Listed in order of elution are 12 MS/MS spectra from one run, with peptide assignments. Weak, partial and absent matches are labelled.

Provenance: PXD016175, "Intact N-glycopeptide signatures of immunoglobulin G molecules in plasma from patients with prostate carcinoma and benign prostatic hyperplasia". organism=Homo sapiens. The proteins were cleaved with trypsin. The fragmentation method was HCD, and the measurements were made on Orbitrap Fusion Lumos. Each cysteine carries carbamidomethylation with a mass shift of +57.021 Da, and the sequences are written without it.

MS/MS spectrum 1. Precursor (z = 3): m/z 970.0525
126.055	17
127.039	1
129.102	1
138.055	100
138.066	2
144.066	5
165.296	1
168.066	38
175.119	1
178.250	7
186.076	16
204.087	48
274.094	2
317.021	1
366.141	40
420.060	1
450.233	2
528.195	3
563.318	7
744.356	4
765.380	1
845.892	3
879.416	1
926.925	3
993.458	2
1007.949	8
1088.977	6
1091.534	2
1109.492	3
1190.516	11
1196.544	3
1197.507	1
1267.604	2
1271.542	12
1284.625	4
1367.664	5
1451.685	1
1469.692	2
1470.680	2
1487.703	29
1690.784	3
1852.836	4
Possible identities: {"NNSDISSTR plus an N-glycan near 1915 Da; its composition is open": 0.90}
Measured neutral mass: 2907.136 Da
Peaks accounted for:
126.055	17	unassigned
127.039	1	unassigned
129.102	1	unassigned
138.055	100	ox HexNAc fragment
138.066	2	unassigned
144.066	5	ox HexNAc fragment
165.296	1	unassigned
168.066	38	ox HexNAc-2H2O
175.119	1	y1
178.250	7	unassigned
186.076	16	ox HexNAc-H2O
204.087	48	ox HexNAc
274.094	2	unassigned
317.021	1	unassigned
366.141	40	ox HexHexNAc
420.060	1	unassigned
450.233	2	y4
528.195	3	ox Hex2HexNAc
563.318	7	y5
744.356	4	unassigned
765.380	1	y7
845.892	3	unassigned
879.416	1	y8
926.925	3	unassigned
993.458	2	Y0
1007.949	8	unassigned
1088.977	6	unassigned
1091.534	2	unassigned
1109.492	3	unassigned
1190.516	11	unassigned
1196.544	3	Y1
1197.507	1	unassigned
1267.604	2	unassigned
1271.542	12	unassigned
1284.625	4	unassigned
1367.664	5	unassigned
1451.685	1	unassigned
1469.692	2	unassigned
1470.680	2	unassigned
1487.703	29	unassigned
1690.784	3	unassigned
1852.836	4	unassigned

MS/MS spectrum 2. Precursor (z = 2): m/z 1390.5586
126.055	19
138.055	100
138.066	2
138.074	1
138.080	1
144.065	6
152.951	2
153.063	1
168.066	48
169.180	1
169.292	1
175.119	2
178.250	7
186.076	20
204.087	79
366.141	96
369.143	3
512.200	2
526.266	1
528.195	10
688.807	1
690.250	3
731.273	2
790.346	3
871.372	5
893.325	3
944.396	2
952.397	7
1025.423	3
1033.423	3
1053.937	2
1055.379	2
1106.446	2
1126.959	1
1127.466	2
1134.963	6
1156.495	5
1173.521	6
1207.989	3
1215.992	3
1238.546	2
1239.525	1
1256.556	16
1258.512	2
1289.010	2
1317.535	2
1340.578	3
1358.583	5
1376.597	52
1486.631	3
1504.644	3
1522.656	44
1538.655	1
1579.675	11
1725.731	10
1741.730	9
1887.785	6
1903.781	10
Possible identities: {"EEQFN[+1606.5867]STYR": 0.90}
Monoisotopic mass: 2779.0965 Da | Backbone bonds with an ion: 2 of 8 | Measured neutral mass: 2779.103 Da
Peaks accounted for:
126.055	19	unassigned
138.055	100	ox HexNAc fragment
138.066	2	unassigned
138.074	1	unassigned
138.080	1	unassigned
144.065	6	ox HexNAc fragment
152.951	2	unassigned
153.063	1	unassigned
168.066	48	ox HexNAc-2H2O
169.180	1	unassigned
169.292	1	unassigned
175.119	2	y1
178.250	7	unassigned
186.076	20	ox HexNAc-H2O
204.087	79	ox HexNAc
366.141	96	ox HexHexNAc
369.143	3	b3-18
512.200	2	ox HexHexNAcFuc
526.266	1	y4
528.195	10	ox Hex2HexNAc
688.807	1	Y1^2
690.250	3	unassigned
731.273	2	unassigned
790.346	3	Y2^2
871.372	5	Y3^2
893.325	3	unassigned
944.396	2	unassigned
952.397	7	Y4^2
1025.423	3	unassigned
1033.423	3	Y5^2
1053.937	2	unassigned
1055.379	2	unassigned
1106.446	2	unassigned
1126.959	1	unassigned
1127.466	2	unassigned
1134.963	6	unassigned
1156.495	5	unassigned
1173.521	6	Y0
1207.989	3	unassigned
1215.992	3	unassigned
1238.546	2	unassigned
1239.525	1	unassigned
1256.556	16	unassigned
1258.512	2	unassigned
1289.010	2	unassigned
1317.535	2	unassigned
1340.578	3	unassigned
1358.583	5	unassigned
1376.597	52	Y1
1486.631	3	unassigned
1504.644	3	unassigned
1522.656	44	Y1+Fuc
1538.655	1	unassigned
1579.675	11	Y2
1725.731	10	Y2+Fuc
1741.730	9	Y3
1887.785	6	unassigned
1903.781	10	Y4

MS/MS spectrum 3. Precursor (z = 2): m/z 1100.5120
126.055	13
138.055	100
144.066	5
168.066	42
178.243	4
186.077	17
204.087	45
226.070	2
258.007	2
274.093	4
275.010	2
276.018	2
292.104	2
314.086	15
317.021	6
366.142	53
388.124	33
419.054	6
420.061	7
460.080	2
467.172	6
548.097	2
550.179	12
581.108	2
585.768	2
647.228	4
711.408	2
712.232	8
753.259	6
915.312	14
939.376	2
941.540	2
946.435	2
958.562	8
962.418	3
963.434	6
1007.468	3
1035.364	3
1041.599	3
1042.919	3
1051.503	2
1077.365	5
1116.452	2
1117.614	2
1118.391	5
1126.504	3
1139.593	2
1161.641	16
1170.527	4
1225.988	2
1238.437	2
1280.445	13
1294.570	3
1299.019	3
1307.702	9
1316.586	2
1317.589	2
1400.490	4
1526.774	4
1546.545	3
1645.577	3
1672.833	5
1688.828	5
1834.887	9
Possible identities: no confident match
Measured neutral mass: 2199.009 Da

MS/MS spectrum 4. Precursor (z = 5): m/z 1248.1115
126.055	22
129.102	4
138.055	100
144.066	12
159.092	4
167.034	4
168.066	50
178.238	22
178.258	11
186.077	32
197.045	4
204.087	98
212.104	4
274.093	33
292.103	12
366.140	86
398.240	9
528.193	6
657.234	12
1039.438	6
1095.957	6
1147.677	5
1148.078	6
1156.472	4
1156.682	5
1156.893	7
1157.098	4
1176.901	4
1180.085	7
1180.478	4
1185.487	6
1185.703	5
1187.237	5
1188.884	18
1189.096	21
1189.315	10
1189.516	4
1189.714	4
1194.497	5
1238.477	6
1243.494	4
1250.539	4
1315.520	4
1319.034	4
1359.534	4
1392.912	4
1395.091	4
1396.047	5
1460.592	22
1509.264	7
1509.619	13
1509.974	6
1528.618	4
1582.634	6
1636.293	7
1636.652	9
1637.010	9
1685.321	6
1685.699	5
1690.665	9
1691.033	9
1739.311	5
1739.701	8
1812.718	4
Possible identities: no confident match
Measured neutral mass: 6235.521 Da

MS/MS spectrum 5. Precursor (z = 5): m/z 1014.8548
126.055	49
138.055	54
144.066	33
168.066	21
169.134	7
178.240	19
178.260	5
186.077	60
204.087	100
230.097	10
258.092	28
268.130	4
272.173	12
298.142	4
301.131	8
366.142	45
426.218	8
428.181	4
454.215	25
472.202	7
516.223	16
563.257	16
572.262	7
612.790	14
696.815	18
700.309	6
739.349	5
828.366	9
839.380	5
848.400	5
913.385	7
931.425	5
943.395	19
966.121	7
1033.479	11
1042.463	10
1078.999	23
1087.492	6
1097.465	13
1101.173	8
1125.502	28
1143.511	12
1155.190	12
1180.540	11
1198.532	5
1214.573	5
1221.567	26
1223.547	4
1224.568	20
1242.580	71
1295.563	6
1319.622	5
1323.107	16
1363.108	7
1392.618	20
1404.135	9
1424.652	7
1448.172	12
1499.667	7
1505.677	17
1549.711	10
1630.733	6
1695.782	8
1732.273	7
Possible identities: not identified
Measured neutral mass: 5069.238 Da

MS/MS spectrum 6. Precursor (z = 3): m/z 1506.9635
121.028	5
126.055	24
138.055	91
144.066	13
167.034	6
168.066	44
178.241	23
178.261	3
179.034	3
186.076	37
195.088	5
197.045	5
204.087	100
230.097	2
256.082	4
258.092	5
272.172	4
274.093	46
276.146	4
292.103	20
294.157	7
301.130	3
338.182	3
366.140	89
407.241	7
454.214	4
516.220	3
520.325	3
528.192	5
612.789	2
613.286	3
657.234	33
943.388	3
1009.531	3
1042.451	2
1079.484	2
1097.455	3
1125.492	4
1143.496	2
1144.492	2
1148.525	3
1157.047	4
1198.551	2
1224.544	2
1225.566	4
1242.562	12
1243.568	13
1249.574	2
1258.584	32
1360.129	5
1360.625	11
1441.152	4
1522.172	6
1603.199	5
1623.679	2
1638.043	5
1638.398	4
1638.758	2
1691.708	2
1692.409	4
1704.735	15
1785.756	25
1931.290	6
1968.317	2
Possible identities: {"HGVIISSTVDTYEN[+2204.7724]GSSVEYR isolated at M+1": 0.90}
Monoisotopic mass: 4516.8645 Da | Backbone bonds with an ion: 6 of 20 | Measured neutral mass: 4517.869 Da (M+1 peak)
Peaks accounted for:
121.028	5	unassigned
126.055	24	unassigned
138.055	91	ox HexNAc fragment
144.066	13	ox HexNAc fragment
167.034	6	unassigned
168.066	44	ox HexNAc-2H2O
178.241	23	unassigned
178.261	3	unassigned
179.034	3	unassigned
186.076	37	ox HexNAc-H2O
195.088	5	b2
197.045	5	unassigned
204.087	100	ox HexNAc
230.097	2	unassigned
256.082	4	unassigned
258.092	5	unassigned
272.172	4	unassigned
274.093	46	ox NeuAc-H2O
276.146	4	b3-18
292.103	20	ox NeuAc
294.157	7	b3
301.130	3	unassigned
338.182	3	y2
366.140	89	ox HexHexNAc
407.241	7	b4
454.214	4	unassigned
516.220	3	unassigned
520.325	3	b5
528.192	5	ox Hex2HexNAc
612.789	2	unassigned
613.286	3	unassigned
657.234	33	ox HexHexNAcNeuAc
943.388	3	unassigned
1009.531	3	b10
1042.451	2	unassigned
1079.484	2	unassigned
1097.455	3	unassigned
1125.492	4	unassigned
1143.496	2	unassigned
1144.492	2	unassigned
1148.525	3	unassigned
1157.047	4	Y0^2
1198.551	2	unassigned
1224.544	2	unassigned
1225.566	4	unassigned
1242.562	12	unassigned
1243.568	13	unassigned
1249.574	2	unassigned
1258.584	32	Y1^2
1360.129	5	Y2^2
1360.625	11	Y2^2 iso1
1441.152	4	Y3^2
1522.172	6	unassigned
1603.199	5	unassigned
1623.679	2	unassigned
1638.043	5	unassigned
1638.398	4	unassigned
1638.758	2	unassigned
1691.708	2	unassigned
1692.409	4	unassigned
1704.735	15	unassigned
1785.756	25	unassigned
1931.290	6	unassigned
1968.317	2	unassigned

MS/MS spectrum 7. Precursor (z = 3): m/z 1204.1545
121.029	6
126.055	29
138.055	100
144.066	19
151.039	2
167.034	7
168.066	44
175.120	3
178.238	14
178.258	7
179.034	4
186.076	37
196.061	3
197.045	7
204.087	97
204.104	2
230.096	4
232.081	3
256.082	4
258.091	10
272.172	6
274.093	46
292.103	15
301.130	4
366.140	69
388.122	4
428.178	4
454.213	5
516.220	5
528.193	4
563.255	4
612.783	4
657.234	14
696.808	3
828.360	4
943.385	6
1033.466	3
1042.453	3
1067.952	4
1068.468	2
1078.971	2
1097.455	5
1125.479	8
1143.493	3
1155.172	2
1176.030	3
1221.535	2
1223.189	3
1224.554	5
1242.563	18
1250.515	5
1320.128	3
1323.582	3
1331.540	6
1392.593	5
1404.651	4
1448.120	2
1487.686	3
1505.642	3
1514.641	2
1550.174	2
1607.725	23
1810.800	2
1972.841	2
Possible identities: {"EPAEENLCVTSR with an N-glycan of about 2206 Da, composition not settled": 0.90}
Measured neutral mass: 3609.442 Da
Peaks accounted for:
121.029	6	unassigned
126.055	29	unassigned
138.055	100	ox HexNAc fragment
144.066	19	ox HexNAc fragment
151.039	2	unassigned
167.034	7	unassigned
168.066	44	ox HexNAc-2H2O
175.120	3	y1
178.238	14	unassigned
178.258	7	unassigned
179.034	4	unassigned
186.076	37	ox HexNAc-H2O
196.061	3	unassigned
197.045	7	unassigned
204.087	97	ox HexNAc
204.104	2	unassigned
230.096	4	unassigned
232.081	3	unassigned
256.082	4	unassigned
258.091	10	unassigned
272.172	6	unassigned
274.093	46	ox NeuAc-H2O
292.103	15	ox NeuAc
301.130	4	unassigned
366.140	69	ox HexHexNAc
388.122	4	unassigned
428.178	4	unassigned
454.213	5	unassigned
516.220	5	unassigned
528.193	4	ox Hex2HexNAc
563.255	4	unassigned
612.783	4	unassigned
657.234	14	ox HexHexNAcNeuAc
696.808	3	unassigned
828.360	4	unassigned
943.385	6	b8
1033.466	3	unassigned
1042.453	3	b9
1067.952	4	Y4^2
1068.468	2	unassigned
1078.971	2	unassigned
1097.455	5	unassigned
1125.479	8	b10-18
1143.493	3	b10
1155.172	2	unassigned
1176.030	3	unassigned
1221.535	2	unassigned
1223.189	3	unassigned
1224.554	5	unassigned
1242.563	18	unassigned
1250.515	5	unassigned
1320.128	3	unassigned
1323.582	3	unassigned
1331.540	6	unassigned
1392.593	5	unassigned
1404.651	4	Y0
1448.120	2	unassigned
1487.686	3	unassigned
1505.642	3	unassigned
1514.641	2	unassigned
1550.174	2	unassigned
1607.725	23	Y1
1810.800	2	Y2
1972.841	2	Y3

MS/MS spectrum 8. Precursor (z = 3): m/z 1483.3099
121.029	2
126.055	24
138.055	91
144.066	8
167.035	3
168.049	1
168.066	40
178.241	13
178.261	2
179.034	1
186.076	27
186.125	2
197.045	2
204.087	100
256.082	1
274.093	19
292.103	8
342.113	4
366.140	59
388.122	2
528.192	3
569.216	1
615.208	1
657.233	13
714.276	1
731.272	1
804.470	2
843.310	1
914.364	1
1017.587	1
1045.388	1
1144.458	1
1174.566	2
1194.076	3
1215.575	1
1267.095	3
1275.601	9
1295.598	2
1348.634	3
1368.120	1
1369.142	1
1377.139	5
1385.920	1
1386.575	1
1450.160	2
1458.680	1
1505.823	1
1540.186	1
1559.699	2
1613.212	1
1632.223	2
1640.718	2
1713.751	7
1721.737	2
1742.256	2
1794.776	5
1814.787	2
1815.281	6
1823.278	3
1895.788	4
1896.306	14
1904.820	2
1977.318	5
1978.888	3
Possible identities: {"LAGKPTHVN[+2100.7615]VSVVMAEVDGTCY": 0.90}
Monoisotopic mass: 4446.8963 Da | Backbone bonds with an ion: 9 of 21 | Measured neutral mass: 4446.908 Da
Peaks accounted for:
121.029	2	unassigned
126.055	24	unassigned
138.055	91	ox HexNAc fragment
144.066	8	ox HexNAc fragment
167.035	3	unassigned
168.049	1	unassigned
168.066	40	ox HexNAc-2H2O
178.241	13	unassigned
178.261	2	unassigned
179.034	1	unassigned
186.076	27	ox HexNAc-H2O
186.125	2	internal GK
197.045	2	unassigned
204.087	100	ox HexNAc
256.082	1	unassigned
274.093	19	ox NeuAc-H2O
292.103	8	ox NeuAc
342.113	4	y2
366.140	59	ox HexHexNAc
388.122	2	unassigned
528.192	3	ox Hex2HexNAc
569.216	1	unassigned
615.208	1	y5
657.233	13	ox HexHexNAcNeuAc
714.276	1	y6
731.272	1	unassigned
804.470	2	b8
843.310	1	y7
914.364	1	y8
1017.587	1	b10
1045.388	1	y9
1144.458	1	y10
1174.566	2	unassigned
1194.076	3	unassigned
1215.575	1	unassigned
1267.095	3	unassigned
1275.601	9	Y1^2
1295.598	2	unassigned
1348.634	3	Y1+Fuc^2
1368.120	1	unassigned
1369.142	1	unassigned
1377.139	5	Y2^2
1385.920	1	unassigned
1386.575	1	unassigned
1450.160	2	Y2+Fuc^2
1458.680	1	unassigned
1505.823	1	unassigned
1540.186	1	unassigned
1559.699	2	unassigned
1613.212	1	unassigned
1632.223	2	unassigned
1640.718	2	unassigned
1713.751	7	unassigned
1721.737	2	unassigned
1742.256	2	unassigned
1794.776	5	unassigned
1814.787	2	unassigned
1815.281	6	unassigned
1823.278	3	unassigned
1895.788	4	unassigned
1896.306	14	unassigned
1904.820	2	unassigned
1977.318	5	unassigned
1978.888	3	unassigned

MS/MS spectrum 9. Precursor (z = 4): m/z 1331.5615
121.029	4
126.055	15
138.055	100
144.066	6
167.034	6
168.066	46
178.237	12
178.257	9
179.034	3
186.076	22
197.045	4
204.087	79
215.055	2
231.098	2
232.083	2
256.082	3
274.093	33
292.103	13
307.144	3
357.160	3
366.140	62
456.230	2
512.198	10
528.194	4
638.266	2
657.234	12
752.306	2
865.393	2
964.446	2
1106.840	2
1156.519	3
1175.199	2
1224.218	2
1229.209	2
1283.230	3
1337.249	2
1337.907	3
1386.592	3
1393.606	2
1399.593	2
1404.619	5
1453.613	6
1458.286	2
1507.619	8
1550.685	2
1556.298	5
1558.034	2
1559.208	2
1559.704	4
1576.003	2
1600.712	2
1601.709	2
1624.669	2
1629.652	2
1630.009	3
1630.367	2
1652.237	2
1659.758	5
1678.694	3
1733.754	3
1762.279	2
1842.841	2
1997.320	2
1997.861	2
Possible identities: {"TEPMQVALHCTNGSVVYHEVLNAMECK, glycosylated (about 2206 Da of glycan, composition uncertain)": 0.90}
Measured neutral mass: 5322.217 Da
Peaks accounted for:
121.029	4	unassigned
126.055	15	unassigned
138.055	100	ox HexNAc fragment
144.066	6	ox HexNAc fragment
167.034	6	unassigned
168.066	46	ox HexNAc-2H2O
178.237	12	unassigned
178.257	9	unassigned
179.034	3	unassigned
186.076	22	ox HexNAc-H2O
197.045	4	unassigned
204.087	79	ox HexNAc
215.055	2	unassigned
231.098	2	b2
232.083	2	unassigned
256.082	3	unassigned
274.093	33	ox NeuAc-H2O
292.103	13	ox NeuAc
307.144	3	y2
357.160	3	internal PMQ
366.140	62	ox HexHexNAc
456.230	2	internal PMQV
512.198	10	ox HexHexNAcFuc
528.194	4	ox Hex2HexNAc
638.266	2	y5
657.234	12	ox HexHexNAcNeuAc
752.306	2	y6
865.393	2	y7
964.446	2	unassigned
1106.840	2	unassigned
1156.519	3	unassigned
1175.199	2	Y2^3
1224.218	2	unassigned
1229.209	2	Y3^3
1283.230	3	Y4^3
1337.249	2	Y5^3
1337.907	3	unassigned
1386.592	3	unassigned
1393.606	2	unassigned
1399.593	2	unassigned
1404.619	5	unassigned
1453.613	6	unassigned
1458.286	2	unassigned
1507.619	8	unassigned
1550.685	2	unassigned
1556.298	5	unassigned
1558.034	2	unassigned
1559.208	2	Y0^2
1559.704	4	Y0^2 iso1
1576.003	2	unassigned
1600.712	2	unassigned
1601.709	2	unassigned
1624.669	2	unassigned
1629.652	2	unassigned
1630.009	3	unassigned
1630.367	2	unassigned
1652.237	2	unassigned
1659.758	5	unassigned
1678.694	3	unassigned
1733.754	3	unassigned
1762.279	2	unassigned
1842.841	2	unassigned
1997.320	2	unassigned
1997.861	2	unassigned

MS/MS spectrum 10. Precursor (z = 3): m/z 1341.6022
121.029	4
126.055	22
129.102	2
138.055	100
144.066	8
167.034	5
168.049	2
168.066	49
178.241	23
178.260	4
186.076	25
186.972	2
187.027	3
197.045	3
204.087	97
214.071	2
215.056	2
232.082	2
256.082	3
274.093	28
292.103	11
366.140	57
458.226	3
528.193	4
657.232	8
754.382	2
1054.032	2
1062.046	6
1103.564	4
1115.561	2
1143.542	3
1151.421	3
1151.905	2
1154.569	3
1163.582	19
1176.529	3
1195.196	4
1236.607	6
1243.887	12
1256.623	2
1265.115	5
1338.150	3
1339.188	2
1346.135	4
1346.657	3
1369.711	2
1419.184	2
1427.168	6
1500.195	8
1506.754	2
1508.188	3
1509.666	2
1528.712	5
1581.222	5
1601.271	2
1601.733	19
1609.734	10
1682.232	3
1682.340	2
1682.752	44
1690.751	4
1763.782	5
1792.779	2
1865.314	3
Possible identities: {"VDKDLQSLEDILHQVEN[+1897.6821]K isolated at M+2": 0.90}
Monoisotopic mass: 4019.7727 Da | Backbone bonds with an ion: 5 of 17 | Measured neutral mass: 4021.785 Da (M+2 peak)
Peaks accounted for:
121.029	4	unassigned
126.055	22	unassigned
129.102	2	y1-18
138.055	100	ox HexNAc fragment
144.066	8	ox HexNAc fragment
167.034	5	unassigned
168.049	2	unassigned
168.066	49	ox HexNAc-2H2O
178.241	23	unassigned
178.260	4	unassigned
186.076	25	ox HexNAc-H2O
186.972	2	unassigned
187.027	3	unassigned
197.045	3	unassigned
204.087	97	ox HexNAc
214.071	2	unassigned
215.056	2	unassigned
232.082	2	unassigned
256.082	3	unassigned
274.093	28	ox NeuAc-H2O
292.103	11	ox NeuAc
366.140	57	ox HexHexNAc
458.226	3	b4
528.193	4	ox Hex2HexNAc
657.232	8	ox HexHexNAcNeuAc
754.382	2	y6
1054.032	2	unassigned
1062.046	6	Y0^2
1103.564	4	unassigned
1115.561	2	unassigned
1143.542	3	b10
1151.421	3	unassigned
1151.905	2	unassigned
1154.569	3	unassigned
1163.582	19	Y1^2
1176.529	3	unassigned
1195.196	4	unassigned
1236.607	6	Y1+Fuc^2
1243.887	12	unassigned
1256.623	2	b11
1265.115	5	Y2^2
1338.150	3	Y2+Fuc^2
1339.188	2	unassigned
1346.135	4	Y3^2
1346.657	3	unassigned
1369.711	2	b12
1419.184	2	unassigned
1427.168	6	Y4^2
1500.195	8	unassigned
1506.754	2	b13
1508.188	3	Y5^2
1509.666	2	unassigned
1528.712	5	unassigned
1581.222	5	unassigned
1601.271	2	unassigned
1601.733	19	unassigned
1609.734	10	unassigned
1682.232	3	unassigned
1682.340	2	unassigned
1682.752	44	unassigned
1690.751	4	unassigned
1763.782	5	unassigned
1792.779	2	unassigned
1865.314	3	unassigned

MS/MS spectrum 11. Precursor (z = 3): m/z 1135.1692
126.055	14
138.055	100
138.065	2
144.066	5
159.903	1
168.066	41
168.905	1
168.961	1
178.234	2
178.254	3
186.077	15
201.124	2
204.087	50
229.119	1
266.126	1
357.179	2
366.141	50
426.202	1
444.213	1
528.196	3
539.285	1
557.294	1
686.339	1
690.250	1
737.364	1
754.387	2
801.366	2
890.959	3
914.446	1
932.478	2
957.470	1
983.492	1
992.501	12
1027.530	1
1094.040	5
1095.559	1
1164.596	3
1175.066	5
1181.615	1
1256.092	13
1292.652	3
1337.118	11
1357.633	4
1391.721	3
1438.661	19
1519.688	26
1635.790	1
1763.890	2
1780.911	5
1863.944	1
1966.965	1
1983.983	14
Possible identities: {"DLQSLEDILHQVEN[+1622.5816]K": 0.90}
Monoisotopic mass: 3402.4819 Da | Backbone bonds with an ion: 11 of 14 | Measured neutral mass: 3402.486 Da
Peaks accounted for:
126.055	14	unassigned
138.055	100	ox HexNAc fragment
138.065	2	unassigned
144.066	5	ox HexNAc fragment
159.903	1	unassigned
168.066	41	ox HexNAc-2H2O
168.905	1	unassigned
168.961	1	unassigned
178.234	2	unassigned
178.254	3	unassigned
186.077	15	ox HexNAc-H2O
201.124	2	a2
204.087	50	ox HexNAc
229.119	1	b2
266.126	1	internal HQ
357.179	2	b3
366.141	50	ox HexHexNAc
426.202	1	b4-18
444.213	1	b4
528.196	3	ox Hex2HexNAc
539.285	1	b5-18
557.294	1	b5
686.339	1	b6
690.250	1	unassigned
737.364	1	y6-17
754.387	2	y6
801.366	2	b7
890.959	3	Y0^2
914.446	1	b8
932.478	2	unassigned
957.470	1	unassigned
983.492	1	unassigned
992.501	12	Y1^2
1027.530	1	b9
1094.040	5	Y2^2
1095.559	1	unassigned
1164.596	3	b10
1175.066	5	Y3^2
1181.615	1	unassigned
1256.092	13	Y4^2
1292.652	3	b11
1337.118	11	Y5^2
1357.633	4	unassigned
1391.721	3	b12
1438.661	19	unassigned
1519.688	26	unassigned
1635.790	1	unassigned
1763.890	2	unassigned
1780.911	5	Y0
1863.944	1	unassigned
1966.965	1	unassigned
1983.983	14	Y1

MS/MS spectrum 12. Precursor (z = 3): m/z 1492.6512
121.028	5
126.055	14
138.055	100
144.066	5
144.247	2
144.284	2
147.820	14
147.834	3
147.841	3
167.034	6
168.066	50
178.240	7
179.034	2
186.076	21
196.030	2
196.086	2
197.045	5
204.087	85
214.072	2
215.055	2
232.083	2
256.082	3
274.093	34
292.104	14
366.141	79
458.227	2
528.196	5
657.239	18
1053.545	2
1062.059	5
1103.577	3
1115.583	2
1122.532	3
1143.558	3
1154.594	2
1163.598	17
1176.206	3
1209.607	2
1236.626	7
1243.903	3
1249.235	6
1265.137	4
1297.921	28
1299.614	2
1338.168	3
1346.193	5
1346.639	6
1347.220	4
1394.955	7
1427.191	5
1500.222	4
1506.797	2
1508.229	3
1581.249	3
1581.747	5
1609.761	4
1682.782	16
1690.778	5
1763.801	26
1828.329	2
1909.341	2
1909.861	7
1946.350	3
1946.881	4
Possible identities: no reliable match
Measured neutral mass: 4474.932 Da